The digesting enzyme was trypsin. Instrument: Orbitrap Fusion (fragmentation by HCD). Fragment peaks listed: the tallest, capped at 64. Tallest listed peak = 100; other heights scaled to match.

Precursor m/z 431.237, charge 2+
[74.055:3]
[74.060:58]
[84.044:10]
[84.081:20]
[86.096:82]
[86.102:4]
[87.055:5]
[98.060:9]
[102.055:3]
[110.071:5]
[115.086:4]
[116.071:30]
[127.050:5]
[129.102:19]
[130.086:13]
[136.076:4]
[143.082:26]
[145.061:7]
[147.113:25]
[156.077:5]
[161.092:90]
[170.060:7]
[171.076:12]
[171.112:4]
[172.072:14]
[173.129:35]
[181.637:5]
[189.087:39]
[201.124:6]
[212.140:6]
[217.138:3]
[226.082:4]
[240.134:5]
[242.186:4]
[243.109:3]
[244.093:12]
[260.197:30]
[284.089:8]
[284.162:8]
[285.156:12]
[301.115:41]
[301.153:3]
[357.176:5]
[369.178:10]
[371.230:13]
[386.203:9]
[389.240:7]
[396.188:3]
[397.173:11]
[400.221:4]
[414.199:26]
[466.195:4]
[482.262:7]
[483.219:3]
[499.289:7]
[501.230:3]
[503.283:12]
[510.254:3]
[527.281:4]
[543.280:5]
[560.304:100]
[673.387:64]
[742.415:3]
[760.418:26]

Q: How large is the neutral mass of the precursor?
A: The neutral mass is 860.459 Da, from (m/z − 1.00728) × 2.

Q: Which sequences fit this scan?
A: TSLGNELK [0.99]

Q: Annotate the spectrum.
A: y(1) 147.11; y(2) 260.20; y(3) 389.24; y(4) 503.28; y(5) 560.30; y(6) 673.39; y(7) 760.42; b(2) 189.09; y(1)-H2O 129.10; y(1)-NH3 130.09; y(2)-H2O 242.19; y(3)-H2O 371.23; y(5)-NH3 543.28; y(7)-H2O 742.42; b(2)-H2O 171.08; b(3)-H2O 284.16; a(1) 74.06; a(2) 161.09; int. LG 171.11; int. GN 172.07; int. SL-CO 173.13; int. SL 201.12; int. NE-H2O 226.08; int. NE 244.09; int. LGN 285.16; int. GNE 301.12; int. NEL 357.18; int. LGNE 414.20; imm E-H2O 84.04; imm K-NH3 84.08; imm L/I 86.10; imm N 87.06; imm E 102.06

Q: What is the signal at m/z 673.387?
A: m/z: 673.387 | Ion: y(6) | Description: the last 6 residues (LGNELK), charge 1+

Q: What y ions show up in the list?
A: y1, y2, y3, y4, y5, y6 and y7.